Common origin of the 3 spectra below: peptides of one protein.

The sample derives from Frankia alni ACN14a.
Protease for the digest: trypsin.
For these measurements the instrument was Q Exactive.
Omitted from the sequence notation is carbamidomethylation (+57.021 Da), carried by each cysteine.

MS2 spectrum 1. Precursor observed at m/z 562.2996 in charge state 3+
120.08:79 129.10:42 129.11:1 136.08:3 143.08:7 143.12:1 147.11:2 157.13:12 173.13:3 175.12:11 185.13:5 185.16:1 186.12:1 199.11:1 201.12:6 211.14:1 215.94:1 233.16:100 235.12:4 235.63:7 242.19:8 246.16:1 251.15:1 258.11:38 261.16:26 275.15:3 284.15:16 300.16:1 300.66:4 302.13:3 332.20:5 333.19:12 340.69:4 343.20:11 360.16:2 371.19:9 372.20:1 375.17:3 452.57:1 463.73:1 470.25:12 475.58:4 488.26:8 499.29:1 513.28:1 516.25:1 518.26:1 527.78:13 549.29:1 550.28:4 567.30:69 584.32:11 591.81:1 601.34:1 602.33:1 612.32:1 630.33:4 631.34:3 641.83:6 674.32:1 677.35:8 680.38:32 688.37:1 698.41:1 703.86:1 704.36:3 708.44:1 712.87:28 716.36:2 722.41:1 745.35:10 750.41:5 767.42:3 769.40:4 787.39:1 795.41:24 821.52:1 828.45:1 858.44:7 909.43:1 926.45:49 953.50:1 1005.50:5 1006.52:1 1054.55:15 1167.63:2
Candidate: FIAADLKMDIPHSAR, very strong, 99%
Labelled peaks: 175.12 is y1 | 246.16 is y2 | 333.19 is y3 | 470.25 is y4 | 235.63 is y4++ | 567.30 is y5 | 284.15 is y5++ | 680.38 is y6 | 340.69 is y6++ | 795.41 is y7 | 926.45 is y8 | 463.73 is y8++ | 1054.55 is y9 | 527.78 is y9++ | 1167.63 is y10 | 584.32 is y10++ | 641.83 is y11++ | 677.35 is y12++ | 712.87 is y13++ | 475.58 is y13+++ | 769.40 is y14++ | 513.28 is y14+++ | 261.16 is b2 | 332.20 is b3 | 518.26 is b5 | 631.34 is b6 | 1005.50 is b9 | 549.29 is y5-H2O | 550.28 is y5-NH3 | 275.15 is y5-H2O++ | 909.43 is y8-NH3 | 703.86 is y13-H2O++ | 704.36 is y13-NH3++ | 233.16 is a2 | 143.08 is internal AA | 157.13 is internal IA-CO | 185.13 is internal IA | 211.14 is internal IP | 235.12 is internal PH | 242.19 is internal LK | 258.11 is internal AAD | 300.16 is internal ADL | 360.16 is internal MDI | 371.19 is internal IAAD | 375.17 is internal KMD | 488.26 is internal DLKM | 120.08 is imm F | 129.11 is imm R

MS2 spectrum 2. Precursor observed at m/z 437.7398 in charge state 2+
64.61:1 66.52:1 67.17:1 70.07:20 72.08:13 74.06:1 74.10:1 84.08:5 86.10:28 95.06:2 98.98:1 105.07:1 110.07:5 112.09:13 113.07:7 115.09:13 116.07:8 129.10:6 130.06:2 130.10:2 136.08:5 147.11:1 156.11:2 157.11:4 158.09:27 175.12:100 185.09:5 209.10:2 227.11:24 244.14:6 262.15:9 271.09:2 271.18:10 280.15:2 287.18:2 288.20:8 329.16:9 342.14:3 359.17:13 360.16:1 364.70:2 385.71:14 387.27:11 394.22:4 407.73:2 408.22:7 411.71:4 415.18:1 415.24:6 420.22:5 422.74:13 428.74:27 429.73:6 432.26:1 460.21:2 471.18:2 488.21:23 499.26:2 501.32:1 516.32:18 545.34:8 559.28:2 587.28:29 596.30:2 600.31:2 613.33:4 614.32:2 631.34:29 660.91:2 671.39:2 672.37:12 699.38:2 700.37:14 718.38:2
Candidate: SRDEVLR, very strong, 99%
Labelled peaks: 175.12 is y1 | 288.20 is y2 | 387.27 is y3 | 516.32 is y4 | 631.34 is y5 | 394.22 is y6++ | 244.14 is b2 | 359.17 is b3 | 488.21 is b4 | 587.28 is b5 | 700.37 is b6 | 157.11 is y1-H2O | 158.09 is y1-NH3 | 271.18 is y2-NH3 | 613.33 is y5-H2O | 614.32 is y5-NH3 | 385.71 is y6-NH3++ | 227.11 is b2-NH3 | 342.14 is b3-NH3 | 471.18 is b4-NH3 | 460.21 is a4 | 559.28 is a5 | 672.37 is a6 | 428.74 is prec-H2O++ | 72.08 is imm V | 86.10 is imm L/I | 112.09 is imm R-NH3

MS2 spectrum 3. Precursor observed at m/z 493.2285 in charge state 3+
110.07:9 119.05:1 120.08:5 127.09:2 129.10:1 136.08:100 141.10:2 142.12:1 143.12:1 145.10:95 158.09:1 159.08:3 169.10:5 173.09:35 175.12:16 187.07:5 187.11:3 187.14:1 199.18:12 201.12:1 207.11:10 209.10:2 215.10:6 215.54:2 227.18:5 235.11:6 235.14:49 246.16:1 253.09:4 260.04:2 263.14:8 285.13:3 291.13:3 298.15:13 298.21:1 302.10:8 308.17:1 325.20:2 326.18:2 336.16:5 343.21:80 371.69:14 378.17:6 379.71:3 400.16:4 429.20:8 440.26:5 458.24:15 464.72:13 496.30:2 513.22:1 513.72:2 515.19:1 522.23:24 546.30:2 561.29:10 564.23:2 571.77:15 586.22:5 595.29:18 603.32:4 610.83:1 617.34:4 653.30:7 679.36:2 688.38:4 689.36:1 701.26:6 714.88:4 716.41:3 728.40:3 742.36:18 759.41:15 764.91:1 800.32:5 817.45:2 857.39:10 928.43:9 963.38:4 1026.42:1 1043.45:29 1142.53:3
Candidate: TAYVDADFHDPAR, very strong, 99%
Labelled peaks: 175.12 is y1 | 246.16 is y2 | 343.21 is y3 | 458.24 is y4 | 595.29 is y5 | 298.15 is y5++ | 742.36 is y6 | 371.69 is y6++ | 857.39 is y7 | 429.20 is y7++ | 928.43 is y8 | 464.72 is y8++ | 1043.45 is y9 | 522.23 is y9++ | 1142.53 is y10 | 571.77 is y10++ | 653.30 is y11++ | 173.09 is b2 | 336.16 is b3 | 158.09 is y1-NH3 | 325.20 is y3-H2O | 326.18 is y3-NH3 | 1026.42 is y9-NH3 | 513.22 is y9-H2O++ | 513.72 is y9-NH3++ | 145.10 is a2 | 141.10 is internal PA-CO | 159.08 is internal DA-CO | 169.10 is internal PA | 187.07 is internal DA | 187.11 is internal VD-CO | 207.11 is internal AY-CO | 215.10 is internal VD | 235.11 is internal AY | 235.14 is internal YV-CO | 253.09 is internal HD | 263.14 is internal YV | 285.13 is internal FH | 302.10 is internal DAD | 378.17 is internal YVD | 400.16 is internal DFH | 515.19 is internal DFHD | 110.07 is imm H | 120.08 is imm F | 136.08 is imm Y
Probably co-isolated: LLAAAINSGR (2+, m/z 493.29): 227.18 is b2 | 298.21 is b3 | 546.30 is y5 | 617.34 is y6 | 688.38 is y7 | 759.41 is y8

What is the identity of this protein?
Methyltransferase (FRAAL4035, Q0RIJ1).

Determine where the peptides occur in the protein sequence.
FIAADLKMDIPHSAR (21-35), TAYVDADFHDPAR (142-154), SRDEVLR (237-243).

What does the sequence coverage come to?
35 of 285 residues covered (12%).